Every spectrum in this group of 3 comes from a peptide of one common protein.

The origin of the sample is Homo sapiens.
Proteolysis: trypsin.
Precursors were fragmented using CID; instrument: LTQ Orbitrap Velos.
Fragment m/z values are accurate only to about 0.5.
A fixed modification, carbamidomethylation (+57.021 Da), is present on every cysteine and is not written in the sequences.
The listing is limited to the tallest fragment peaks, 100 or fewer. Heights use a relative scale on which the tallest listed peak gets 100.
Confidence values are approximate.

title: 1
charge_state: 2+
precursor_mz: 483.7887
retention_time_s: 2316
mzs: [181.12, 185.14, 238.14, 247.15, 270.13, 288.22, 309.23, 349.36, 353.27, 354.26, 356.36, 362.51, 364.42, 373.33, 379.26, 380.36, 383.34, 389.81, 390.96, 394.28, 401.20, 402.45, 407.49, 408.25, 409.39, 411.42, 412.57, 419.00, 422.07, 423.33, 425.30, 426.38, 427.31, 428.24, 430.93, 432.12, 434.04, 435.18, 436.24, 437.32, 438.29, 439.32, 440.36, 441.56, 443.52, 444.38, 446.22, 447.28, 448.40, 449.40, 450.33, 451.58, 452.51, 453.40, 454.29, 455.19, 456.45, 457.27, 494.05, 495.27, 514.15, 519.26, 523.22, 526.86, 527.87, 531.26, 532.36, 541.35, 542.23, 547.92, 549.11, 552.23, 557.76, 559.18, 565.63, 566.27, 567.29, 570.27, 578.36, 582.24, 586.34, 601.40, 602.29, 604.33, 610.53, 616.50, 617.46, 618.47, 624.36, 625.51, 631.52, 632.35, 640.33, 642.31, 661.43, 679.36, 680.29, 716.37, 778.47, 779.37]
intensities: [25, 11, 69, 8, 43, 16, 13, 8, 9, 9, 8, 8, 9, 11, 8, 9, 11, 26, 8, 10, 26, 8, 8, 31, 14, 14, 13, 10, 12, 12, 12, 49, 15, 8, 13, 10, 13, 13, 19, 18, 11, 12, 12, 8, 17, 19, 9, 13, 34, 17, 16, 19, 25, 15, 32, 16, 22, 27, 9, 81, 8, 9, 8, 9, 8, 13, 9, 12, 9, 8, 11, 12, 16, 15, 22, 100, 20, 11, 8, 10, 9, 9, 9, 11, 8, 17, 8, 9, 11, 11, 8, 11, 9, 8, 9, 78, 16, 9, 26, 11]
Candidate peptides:
* STVLASVQR[Label:13C(6)], probability 99%
Annotation: 181.12 -> y1; 309.23 -> y2; 408.25 -> y3; 495.27 -> y4; 566.27 -> y5; 679.36 -> y6; 778.47 -> y7; 288.22 -> b3; 401.20 -> b4; 559.18 -> b6; 270.13 -> b3-H2O; 454.29 -> b5-H2O; 640.33 -> b7-H2O; 567.29 -> y5 13C; 680.29 -> y6 13C; 779.37 -> y7 13C

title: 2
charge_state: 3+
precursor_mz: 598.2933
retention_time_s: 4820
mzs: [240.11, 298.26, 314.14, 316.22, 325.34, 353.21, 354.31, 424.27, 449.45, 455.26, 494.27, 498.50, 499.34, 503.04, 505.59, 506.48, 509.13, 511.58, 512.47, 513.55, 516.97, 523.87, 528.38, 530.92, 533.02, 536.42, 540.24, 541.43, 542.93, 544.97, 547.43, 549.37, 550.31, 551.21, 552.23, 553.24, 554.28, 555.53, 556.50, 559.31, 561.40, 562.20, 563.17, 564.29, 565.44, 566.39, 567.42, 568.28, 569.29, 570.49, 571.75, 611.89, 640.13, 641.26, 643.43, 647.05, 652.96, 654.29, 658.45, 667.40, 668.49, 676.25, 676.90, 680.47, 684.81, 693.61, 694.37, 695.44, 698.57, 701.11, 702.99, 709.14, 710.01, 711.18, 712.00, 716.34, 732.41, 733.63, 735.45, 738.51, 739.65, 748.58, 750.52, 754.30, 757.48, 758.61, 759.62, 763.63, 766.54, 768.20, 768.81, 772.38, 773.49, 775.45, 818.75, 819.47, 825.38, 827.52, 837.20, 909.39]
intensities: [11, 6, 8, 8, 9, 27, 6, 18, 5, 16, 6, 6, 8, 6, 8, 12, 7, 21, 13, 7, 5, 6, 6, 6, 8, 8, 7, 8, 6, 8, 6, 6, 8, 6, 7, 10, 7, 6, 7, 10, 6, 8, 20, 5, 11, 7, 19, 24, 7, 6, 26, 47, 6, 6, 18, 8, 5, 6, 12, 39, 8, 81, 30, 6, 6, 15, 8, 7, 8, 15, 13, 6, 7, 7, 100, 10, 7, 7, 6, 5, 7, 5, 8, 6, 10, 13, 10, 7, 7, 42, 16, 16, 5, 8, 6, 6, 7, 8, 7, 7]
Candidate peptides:
* EQLAESILHEGSTGCR[Label:13C(6)], probability 99%
Annotation: 499.34 -> y4; 643.43 -> y6; 772.38 -> y7; 455.26 -> y8++; 611.89 -> y11++; 676.25 -> y12++; 712.00 -> y13++; 768.20 -> y14++; 658.45 -> b6; 511.58 -> b9++; 667.40 -> y12-H2O++; 240.11 -> b2-H2O; 353.21 -> b3-H2O; 424.27 -> b4-H2O; 568.28 -> y10++ or y5-H2O; 773.49 -> y7 13C

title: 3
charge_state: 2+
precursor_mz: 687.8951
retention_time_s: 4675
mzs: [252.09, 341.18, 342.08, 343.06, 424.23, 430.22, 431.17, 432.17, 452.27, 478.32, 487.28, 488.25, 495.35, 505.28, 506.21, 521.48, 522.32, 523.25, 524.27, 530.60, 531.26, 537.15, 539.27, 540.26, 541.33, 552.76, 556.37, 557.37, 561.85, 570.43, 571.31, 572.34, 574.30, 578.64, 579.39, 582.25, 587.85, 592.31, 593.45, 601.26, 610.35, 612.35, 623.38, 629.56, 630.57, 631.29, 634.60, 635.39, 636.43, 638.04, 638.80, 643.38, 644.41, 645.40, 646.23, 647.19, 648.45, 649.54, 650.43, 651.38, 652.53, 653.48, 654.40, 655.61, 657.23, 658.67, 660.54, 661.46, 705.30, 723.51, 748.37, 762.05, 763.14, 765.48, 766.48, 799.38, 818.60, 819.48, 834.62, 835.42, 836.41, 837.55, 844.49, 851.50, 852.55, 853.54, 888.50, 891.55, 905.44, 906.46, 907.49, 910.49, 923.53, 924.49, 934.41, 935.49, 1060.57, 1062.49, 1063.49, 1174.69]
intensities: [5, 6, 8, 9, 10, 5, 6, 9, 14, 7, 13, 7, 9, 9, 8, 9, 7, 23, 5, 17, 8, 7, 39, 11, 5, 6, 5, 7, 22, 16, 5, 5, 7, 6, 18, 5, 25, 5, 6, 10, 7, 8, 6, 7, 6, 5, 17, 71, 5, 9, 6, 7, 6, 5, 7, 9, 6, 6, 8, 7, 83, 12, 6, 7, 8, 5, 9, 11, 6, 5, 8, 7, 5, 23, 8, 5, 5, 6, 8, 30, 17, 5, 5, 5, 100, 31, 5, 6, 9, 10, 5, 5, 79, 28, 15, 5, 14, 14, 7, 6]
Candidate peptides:
* SINHASLISALSR[Label:13C(6)], probability 99%
Annotation: 539.27 -> y5; 652.53 -> y6; 765.48 -> y7; 852.55 -> y8; 923.53 -> y9; 1060.57 -> y10; 1174.69 -> y11; 587.85 -> y11++; 523.25 -> b5; 610.35 -> b6; 723.51 -> b7; 505.28 -> b5-H2O; 592.31 -> b6-H2O; 705.30 -> b7-H2O; 819.48 -> b8-NH3; 905.44 -> b9-H2O; 906.46 -> b9-NH3; 424.23 -> a4; 495.35 -> a5; 582.25 -> a6; 452.27 -> y4 or b4; 635.39 -> y6-NH3 or y12-H2O++; 524.27 -> b5 13C; 540.26 -> y5 13C; 653.48 -> y6 13C; 766.48 -> y7 13C; 853.54 -> y8 13C; 907.49 -> b9-NH3 13C; 924.49 -> y9 13C

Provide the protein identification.
Exportin-6 (XPO6, Q96QU8).

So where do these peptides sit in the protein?
SINHASLISALSR (748-760), EQLAESILHEGSTGCR (872-887), STVLASVQR (956-964).

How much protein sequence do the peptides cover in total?
In residues: 38 of 1125, or 3%.